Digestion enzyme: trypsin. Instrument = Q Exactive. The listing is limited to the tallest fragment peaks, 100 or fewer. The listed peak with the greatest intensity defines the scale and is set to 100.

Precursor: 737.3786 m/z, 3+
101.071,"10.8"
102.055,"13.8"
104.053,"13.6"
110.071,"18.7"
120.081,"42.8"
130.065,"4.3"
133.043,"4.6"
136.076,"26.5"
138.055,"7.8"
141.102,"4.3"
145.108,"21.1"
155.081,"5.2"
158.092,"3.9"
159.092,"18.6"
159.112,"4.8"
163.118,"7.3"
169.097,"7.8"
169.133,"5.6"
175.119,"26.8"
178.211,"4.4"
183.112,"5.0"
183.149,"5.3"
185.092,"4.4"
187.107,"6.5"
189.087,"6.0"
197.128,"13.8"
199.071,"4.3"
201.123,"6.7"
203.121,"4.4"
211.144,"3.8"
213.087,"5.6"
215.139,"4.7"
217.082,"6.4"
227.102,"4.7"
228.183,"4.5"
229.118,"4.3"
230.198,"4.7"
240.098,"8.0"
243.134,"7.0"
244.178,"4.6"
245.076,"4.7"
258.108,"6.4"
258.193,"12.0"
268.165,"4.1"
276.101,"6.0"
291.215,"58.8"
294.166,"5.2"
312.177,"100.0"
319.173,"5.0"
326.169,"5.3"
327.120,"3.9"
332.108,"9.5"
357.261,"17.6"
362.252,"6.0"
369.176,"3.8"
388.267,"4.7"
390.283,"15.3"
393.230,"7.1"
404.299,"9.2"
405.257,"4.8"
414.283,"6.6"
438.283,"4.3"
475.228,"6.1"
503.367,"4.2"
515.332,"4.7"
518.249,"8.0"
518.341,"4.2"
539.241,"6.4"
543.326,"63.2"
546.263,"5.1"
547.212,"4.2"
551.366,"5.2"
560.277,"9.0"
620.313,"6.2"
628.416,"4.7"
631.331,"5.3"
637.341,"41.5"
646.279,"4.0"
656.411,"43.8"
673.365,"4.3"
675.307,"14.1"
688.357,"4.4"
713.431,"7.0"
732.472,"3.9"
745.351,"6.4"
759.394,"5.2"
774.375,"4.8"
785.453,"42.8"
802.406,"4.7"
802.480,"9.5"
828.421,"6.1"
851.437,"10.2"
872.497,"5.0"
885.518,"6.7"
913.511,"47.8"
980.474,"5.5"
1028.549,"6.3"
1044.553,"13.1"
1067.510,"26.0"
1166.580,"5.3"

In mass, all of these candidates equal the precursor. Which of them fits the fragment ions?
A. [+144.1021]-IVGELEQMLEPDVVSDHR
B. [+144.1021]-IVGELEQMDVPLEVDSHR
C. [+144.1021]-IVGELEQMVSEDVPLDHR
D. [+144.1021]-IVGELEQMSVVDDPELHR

The peptide is [+144.1021]-IVGELEQMVSEDVPLDHR (C). The counts of b and y ions that match are 11 for A, 11 for B, 16 for C and 12 for D.

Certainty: very strong, 99%
Peak identities: [(312.18, "y2"), (543.33, "b4"), (913.51, "b7"), (656.41, "b5"), (785.45, "b6"), (637.34, "y5"), (175.12, "y1"), (1067.51, "y9"), (145.11, "tag ion"), (110.07, "Imm-H"), (357.26, "b2"), (197.13, "VP internal"), (102.06, "Imm-E"), (104.05, "Imm-M"), (1044.55, "b8"), (258.19, "b1"), (101.07, "Imm-Q"), (851.44, "y7"), (332.11, "SED internal"), (240.10, "EQ-H2O internal"), (169.10, "VS-H2O internal"), (243.13, "EL internal"), (885.52, "a7"), (201.12, "LD-CO internal"), (414.28, "b3"), (187.11, "VS internal"), (258.11, "EQ internal"), (217.08, "SE internal"), (620.31, "y5-NH3"), (189.09, "SE-CO internal"), (169.13, "VP-CO internal"), (980.47, "y8"), (183.15, "PL-CO internal"), (326.17, "PLD internal"), (1166.58, "y10"), (294.17, "y2-H2O"), (319.17, "y5++"), (159.11, "VS-CO internal"), (628.42, "a5"), (245.08, "ED internal"), (230.20, "a1"), (515.33, "a4"), (215.14, "EL-CO internal"), (199.07, "SE-H2O internal"), (229.12, "LD internal"), (158.09, "y1-NH3"), (211.14, "PL internal")]